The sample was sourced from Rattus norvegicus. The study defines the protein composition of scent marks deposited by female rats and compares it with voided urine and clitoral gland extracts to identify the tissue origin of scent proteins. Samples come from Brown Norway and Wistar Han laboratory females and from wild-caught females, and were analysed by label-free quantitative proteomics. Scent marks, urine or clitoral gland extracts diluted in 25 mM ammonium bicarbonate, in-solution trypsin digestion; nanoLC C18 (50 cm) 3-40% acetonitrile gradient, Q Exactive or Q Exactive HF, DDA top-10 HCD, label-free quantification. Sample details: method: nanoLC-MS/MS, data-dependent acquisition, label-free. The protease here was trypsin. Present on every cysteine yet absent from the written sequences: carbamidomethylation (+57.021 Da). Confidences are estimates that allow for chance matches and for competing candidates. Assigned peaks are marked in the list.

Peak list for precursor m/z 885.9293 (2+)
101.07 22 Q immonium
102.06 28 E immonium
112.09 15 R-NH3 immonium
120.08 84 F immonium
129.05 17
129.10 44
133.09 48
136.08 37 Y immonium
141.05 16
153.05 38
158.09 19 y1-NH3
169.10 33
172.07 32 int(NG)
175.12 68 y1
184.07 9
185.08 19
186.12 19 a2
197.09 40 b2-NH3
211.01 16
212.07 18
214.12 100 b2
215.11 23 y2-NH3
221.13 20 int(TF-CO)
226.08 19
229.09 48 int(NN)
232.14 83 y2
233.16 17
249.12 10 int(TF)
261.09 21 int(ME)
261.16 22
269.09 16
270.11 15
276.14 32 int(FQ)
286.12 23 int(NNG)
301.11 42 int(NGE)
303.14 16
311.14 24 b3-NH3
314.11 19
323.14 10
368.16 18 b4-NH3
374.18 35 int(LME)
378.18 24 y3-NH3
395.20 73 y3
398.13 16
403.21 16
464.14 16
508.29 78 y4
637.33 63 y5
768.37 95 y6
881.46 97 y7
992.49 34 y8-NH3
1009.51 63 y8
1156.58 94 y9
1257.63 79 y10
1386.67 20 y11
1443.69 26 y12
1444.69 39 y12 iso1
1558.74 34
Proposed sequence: VNNGETFQLMELYGR - high
Calculated mass: 1769.8407 Da
Mass error: +1.9 ppm
Explained intensity: 77%
Bond coverage: 13 of 14
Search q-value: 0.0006
Protein: Alpha-2u globulin (Obp3, Q63213)
Location: 127-141
Organism: Rattus norvegicus
Precursor neutral mass: 1769.844 Da
Termini: one end was not made by the enzyme